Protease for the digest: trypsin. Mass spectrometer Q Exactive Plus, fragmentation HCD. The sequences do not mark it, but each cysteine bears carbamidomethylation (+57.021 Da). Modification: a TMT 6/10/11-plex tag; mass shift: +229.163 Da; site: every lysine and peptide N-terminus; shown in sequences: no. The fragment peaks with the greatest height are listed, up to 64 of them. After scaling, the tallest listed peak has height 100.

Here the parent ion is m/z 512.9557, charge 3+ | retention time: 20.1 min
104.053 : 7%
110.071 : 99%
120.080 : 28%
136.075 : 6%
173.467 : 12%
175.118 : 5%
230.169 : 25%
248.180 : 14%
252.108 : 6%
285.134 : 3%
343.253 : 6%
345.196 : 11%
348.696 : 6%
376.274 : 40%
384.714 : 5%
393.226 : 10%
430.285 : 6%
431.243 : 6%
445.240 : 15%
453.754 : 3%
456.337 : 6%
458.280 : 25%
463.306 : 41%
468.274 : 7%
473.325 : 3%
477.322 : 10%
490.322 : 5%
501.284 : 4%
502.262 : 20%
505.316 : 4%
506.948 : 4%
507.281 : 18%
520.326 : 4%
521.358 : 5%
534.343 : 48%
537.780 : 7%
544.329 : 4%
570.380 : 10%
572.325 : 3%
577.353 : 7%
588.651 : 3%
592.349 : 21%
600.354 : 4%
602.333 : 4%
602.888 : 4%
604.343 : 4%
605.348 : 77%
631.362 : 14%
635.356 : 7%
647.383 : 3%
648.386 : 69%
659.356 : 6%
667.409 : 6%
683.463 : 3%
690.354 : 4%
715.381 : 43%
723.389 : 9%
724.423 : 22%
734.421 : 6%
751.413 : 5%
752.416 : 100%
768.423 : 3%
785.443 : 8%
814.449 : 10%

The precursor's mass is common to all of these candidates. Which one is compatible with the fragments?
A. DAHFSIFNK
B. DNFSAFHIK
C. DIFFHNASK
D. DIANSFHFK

C

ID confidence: almost certain
What each peak is: b4 752.42, imm. H 110.07, b3 605.35, y4 648.39, y3 534.34, y2 463.31, y1 376.27, imm. F 120.08, b2 458.28, tag ion 230.17, a4 724.42, b6(2+) 502.26, precursor-NH3(3+) 507.28, b5(2+) 445.24, y4-NH3 631.36, b1 345.20, y5(2+) 393.23, y5 785.44, a3 577.35, b7(2+) 537.78, HN internal 252.11, a2 430.29, y5-NH3(2+) 384.71, precursor-H2O(3+) 506.95, y5-NH3 768.42, FH internal 285.13